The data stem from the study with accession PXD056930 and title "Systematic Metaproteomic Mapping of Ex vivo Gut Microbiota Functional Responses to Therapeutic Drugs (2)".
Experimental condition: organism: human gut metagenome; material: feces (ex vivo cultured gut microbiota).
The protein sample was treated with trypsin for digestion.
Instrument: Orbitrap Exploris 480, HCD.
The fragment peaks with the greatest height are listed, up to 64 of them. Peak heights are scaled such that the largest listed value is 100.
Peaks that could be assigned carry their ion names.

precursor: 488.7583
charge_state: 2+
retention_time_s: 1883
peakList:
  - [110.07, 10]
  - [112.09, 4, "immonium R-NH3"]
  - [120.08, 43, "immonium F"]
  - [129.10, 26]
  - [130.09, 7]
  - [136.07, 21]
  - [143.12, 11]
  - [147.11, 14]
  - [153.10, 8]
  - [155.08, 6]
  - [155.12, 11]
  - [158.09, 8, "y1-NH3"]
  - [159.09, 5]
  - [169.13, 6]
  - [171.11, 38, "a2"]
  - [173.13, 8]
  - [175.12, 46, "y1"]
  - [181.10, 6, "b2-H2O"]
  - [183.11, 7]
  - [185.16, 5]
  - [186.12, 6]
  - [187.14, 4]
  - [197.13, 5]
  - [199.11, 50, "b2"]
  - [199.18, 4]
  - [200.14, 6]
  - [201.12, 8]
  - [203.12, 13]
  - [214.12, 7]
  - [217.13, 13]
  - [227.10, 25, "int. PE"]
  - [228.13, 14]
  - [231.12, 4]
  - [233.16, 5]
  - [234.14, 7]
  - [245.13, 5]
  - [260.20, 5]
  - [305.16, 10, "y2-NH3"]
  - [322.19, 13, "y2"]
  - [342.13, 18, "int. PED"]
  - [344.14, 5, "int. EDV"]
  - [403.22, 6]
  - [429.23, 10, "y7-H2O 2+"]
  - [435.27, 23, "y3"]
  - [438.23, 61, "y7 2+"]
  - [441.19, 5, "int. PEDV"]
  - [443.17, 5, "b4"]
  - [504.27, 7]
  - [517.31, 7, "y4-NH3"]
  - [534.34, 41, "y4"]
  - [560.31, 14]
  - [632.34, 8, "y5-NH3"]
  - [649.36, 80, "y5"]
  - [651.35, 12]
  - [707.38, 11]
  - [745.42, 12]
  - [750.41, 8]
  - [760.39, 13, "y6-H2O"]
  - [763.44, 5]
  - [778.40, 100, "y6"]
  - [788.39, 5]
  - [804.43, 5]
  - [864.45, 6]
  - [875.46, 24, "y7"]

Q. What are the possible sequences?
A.
* TPEDVLFR 99%

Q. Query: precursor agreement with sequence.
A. Since the calculated m/z is 488.7585, the error works out to -0.5 ppm.